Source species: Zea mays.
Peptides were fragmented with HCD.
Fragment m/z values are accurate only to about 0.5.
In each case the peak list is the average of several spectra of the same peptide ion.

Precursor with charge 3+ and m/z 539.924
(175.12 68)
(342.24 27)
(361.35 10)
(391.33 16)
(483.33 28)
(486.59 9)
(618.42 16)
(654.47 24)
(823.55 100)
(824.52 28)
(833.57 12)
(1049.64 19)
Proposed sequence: YEEM[+15.9949]LIDPEAHVR, probability 0.90
PTMs: oxidation on M4; Matched intensity: 67%; Order taken from the database: Y1-M4, D7-V12
Labelled peaks:
175.12	y1 +R
823.55	y7
1049.64	y9 +LI
654.47	y11-H2O++ or a5
824.52	y7 M+1